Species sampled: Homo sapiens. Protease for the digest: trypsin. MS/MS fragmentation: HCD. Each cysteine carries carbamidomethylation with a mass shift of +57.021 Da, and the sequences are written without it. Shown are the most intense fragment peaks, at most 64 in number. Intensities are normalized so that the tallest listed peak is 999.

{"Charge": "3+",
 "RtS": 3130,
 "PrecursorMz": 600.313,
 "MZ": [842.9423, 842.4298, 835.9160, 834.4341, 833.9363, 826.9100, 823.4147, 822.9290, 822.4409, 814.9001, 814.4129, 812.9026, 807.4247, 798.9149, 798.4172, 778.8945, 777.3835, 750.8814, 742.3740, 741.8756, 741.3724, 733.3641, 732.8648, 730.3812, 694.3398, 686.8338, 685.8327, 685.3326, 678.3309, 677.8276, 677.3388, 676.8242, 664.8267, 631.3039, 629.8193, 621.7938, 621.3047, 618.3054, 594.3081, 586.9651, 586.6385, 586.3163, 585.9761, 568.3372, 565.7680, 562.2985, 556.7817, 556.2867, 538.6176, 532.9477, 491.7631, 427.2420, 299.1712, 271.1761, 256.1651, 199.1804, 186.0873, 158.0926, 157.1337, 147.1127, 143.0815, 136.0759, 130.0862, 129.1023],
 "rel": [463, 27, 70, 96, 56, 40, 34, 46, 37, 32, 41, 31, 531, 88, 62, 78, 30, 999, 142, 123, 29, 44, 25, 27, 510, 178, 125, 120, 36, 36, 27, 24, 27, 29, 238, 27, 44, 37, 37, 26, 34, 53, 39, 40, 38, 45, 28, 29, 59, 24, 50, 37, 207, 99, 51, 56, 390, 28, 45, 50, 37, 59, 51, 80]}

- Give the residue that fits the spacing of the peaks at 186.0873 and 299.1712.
  The gap amounts to 113.0839; the matching residue is leucine or isoleucine (L/I) at residue mass 113.0841.

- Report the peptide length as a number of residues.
  A total of 14 residues.

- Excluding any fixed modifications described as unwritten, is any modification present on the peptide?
  Yes, it carries carbamylation on the N-terminus.

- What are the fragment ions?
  [(147.1127, "y1 +K"), (568.3372, "y4 +RQH"), (427.2420, "y6++ +RE"), (491.7631, "y7++ +E"), (556.2867, "y8++ +E"), (629.8193, "y9++ +F"), (750.8814, "y11++ +LE"), (807.4247, "y12++ +L"), (538.6176, "y12+++"), (842.9423, "y13++ +A"), (562.2985, "y13+++"), (186.0873, "b2 +(+43.01)-AA"), (299.1712, "b3 +L"), (826.9100, "b13++"), (129.1023, "y1-H2O"), (130.0862, "y1-NH3"), (621.3047, "y9-NH3++"), (685.3326, "y10-H2O++"), (741.8756, "y11-H2O++"), (742.3740, "y11-NH3++"), (798.4172, "y12-H2O++"), (798.9149, "y12-NH3++"), (833.9363, "y13-H2O++"), (834.4341, "y13-NH3++"), (685.8327, "b11-NH3++"), (158.0926, "a2"), (271.1761, "a3"), (594.3081, "precursor-H2O+++")]

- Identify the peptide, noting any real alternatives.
  (+43.01)-AALLEFEERERQHK
Posterior probability: 99%